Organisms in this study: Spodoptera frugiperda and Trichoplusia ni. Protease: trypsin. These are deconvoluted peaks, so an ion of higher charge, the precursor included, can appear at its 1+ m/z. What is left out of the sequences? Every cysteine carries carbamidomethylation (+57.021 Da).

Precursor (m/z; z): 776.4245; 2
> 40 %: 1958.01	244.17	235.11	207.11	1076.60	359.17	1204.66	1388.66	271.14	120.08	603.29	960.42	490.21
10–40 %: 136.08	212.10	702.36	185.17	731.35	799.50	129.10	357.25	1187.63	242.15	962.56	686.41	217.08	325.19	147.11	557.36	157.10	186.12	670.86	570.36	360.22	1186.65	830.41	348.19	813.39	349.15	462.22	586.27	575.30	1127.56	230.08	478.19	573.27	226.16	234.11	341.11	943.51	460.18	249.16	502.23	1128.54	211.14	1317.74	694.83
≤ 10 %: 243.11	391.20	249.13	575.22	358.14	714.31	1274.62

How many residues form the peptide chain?
The peptide has 13 residues.

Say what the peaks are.
147.11	y1
244.17	y2
357.25	y3
557.36	y5
686.41	y6
799.50	y7
962.56	y8
1076.60	y9
1204.66	y10
1317.74	y11
235.11	b2
348.19	b3
129.10	y1-H2O
226.16	y2-H2O
1186.65	y10-H2O
1187.63	y10-NH3
573.27	b5-NH3
207.11	a2
391.20	internal NYL
136.08	imm Y

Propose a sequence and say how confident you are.
#1 AYIQNYLETVLPK (99%)

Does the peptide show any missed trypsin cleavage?
Missed cleavages: none.

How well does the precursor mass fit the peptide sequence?
The calculated m/z is 776.4245, so the error is 0.0 ppm.

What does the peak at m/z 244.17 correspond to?
m/z 244.17, ion y2, the last 2 residues (PK), charge 1+.

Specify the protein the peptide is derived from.
Large ribosomal subunit protein mL44 (LOC118274718, A0A9R0DTV3, Spodoptera frugiperda), residues 123 to 135 (other genes whose proteins hold it: 2).